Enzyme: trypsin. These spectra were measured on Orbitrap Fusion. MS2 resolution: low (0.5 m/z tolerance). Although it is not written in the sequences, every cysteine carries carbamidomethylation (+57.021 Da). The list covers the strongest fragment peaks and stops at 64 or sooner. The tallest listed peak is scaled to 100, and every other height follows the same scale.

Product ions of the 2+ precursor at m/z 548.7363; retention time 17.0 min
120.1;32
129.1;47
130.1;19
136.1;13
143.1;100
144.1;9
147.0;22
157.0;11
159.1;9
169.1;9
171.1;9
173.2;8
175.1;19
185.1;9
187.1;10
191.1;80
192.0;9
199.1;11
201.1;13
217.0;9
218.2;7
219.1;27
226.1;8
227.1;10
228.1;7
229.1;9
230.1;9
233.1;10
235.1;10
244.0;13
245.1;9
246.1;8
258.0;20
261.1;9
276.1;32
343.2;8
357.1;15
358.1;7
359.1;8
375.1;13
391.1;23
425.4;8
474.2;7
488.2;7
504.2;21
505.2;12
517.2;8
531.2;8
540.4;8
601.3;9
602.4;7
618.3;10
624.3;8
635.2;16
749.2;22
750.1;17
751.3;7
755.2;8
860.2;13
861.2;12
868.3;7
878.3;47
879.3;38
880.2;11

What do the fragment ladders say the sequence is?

Since the precursor at m/z 548.7363 has charge 2+, its neutral mass is 1095.458 Da.

Series: y; read from: C-terminus; start: water plus a proton (19.018):
y1 147.0: +128.0 = K/Q
y2 276.1: +129.1 = E
y3 391.1: +115.0 = D
y4 504.2: +113.1 = L/I
y5 635.2: +131.0 = M
y6 749.2: +114.0 = N
y7 878.3: +129.1 = E
Final y -> MH+: 218.2 = maybe A + F, or A + M(+15.99), or M + S; order not shown

Partial sequence: <218.2>ENMLDE(K/Q). Each L may be isoleucine.

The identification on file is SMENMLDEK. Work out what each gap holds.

218.2 = SM (calculated 218.073)
The whole peptide comes to 1095.458 Da, against 1095.458 measured.

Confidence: 99%
Fragment ions: 191.1 a2; 129.1 y1-H2O; 878.3 y7; 276.1 y2; 219.1 b2; 391.1 y3; 147.0 y1; 749.2 y6; 504.2 y4; 258.0 y2-H2O; 635.2 y5; 375.1 y6^2; 201.1 b2-H2O; 618.3 y5-NH3